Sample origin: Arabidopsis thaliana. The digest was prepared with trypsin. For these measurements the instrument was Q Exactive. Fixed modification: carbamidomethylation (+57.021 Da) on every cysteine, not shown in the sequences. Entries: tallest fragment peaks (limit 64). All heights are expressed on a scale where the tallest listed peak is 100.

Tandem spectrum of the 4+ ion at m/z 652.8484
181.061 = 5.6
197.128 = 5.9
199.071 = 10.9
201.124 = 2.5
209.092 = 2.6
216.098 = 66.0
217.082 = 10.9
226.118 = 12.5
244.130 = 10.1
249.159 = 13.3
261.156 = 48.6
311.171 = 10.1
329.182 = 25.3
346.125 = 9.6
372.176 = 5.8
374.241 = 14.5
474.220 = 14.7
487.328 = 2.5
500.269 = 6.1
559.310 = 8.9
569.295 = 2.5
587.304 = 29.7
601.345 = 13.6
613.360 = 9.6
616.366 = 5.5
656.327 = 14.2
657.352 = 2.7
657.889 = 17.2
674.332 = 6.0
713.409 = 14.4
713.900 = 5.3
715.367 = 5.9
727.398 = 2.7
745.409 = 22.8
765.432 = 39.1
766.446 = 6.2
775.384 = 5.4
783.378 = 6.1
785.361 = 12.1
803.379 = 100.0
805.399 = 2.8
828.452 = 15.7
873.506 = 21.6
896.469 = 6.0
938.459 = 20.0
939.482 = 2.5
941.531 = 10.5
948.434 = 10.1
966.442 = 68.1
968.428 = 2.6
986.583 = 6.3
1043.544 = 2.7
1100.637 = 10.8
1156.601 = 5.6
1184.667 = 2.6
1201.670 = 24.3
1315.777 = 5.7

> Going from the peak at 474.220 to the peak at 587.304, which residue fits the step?
It works out to 113.084, which fits leucine or isoleucine (L/I) (residue mass 113.084).

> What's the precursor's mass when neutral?
Result 2607.364 Da; calc: (m/z − 1.00728) × 4.

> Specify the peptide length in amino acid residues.
22 residues long.

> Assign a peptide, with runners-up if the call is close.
{"KSEEISEYLSQITNLKEEIINK": 0.99}

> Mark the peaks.
* 803.379 = b7
* 966.442 = b8
* 216.098 = int SQ
* 261.156 = y2
* 765.432 = y13^2
* 587.304 = b5
* 329.182 = int LSQ
* 1201.670 = y10
* 745.409 = y6
* 873.506 = y7
* 657.889 = y11^2
* 474.220 = b4
* 374.241 = y3
* 656.327 = b6-18
* 601.345 = y10^2
* 785.361 = b7-18
* 199.071 = int SE-18
* 217.082 = int SE
* 1100.637 = y9
* 948.434 = b8-18
* 244.130 = y2-17
* 311.171 = int LSQ-18
* 346.125 = int SEE
* 559.310 = a5
* 986.583 = y8
* 500.269 = int LKEE
* 674.332 = b6
* 372.176 = int EEI
* 616.366 = y5
* 775.384 = a7
* 727.398 = y6-18
* 487.328 = y4
* 569.295 = b5-18
* 201.124 = int IS

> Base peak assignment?
Peak m/z 803.379 -> b7: the first 7 residues (KSEEISE), charge 1+.

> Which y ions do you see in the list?
y2, y3, y4, y5, y6, y7, y8, y9, y10, y11 and y13.

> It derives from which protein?
COP1-interactive protein 1 (CIP1, F4JZY1), residues 1179 to 1200 (other genes whose proteins hold it: 4).

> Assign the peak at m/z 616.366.
m/z 616.366 is y5: the last 5 residues (EIINK), charge 1+.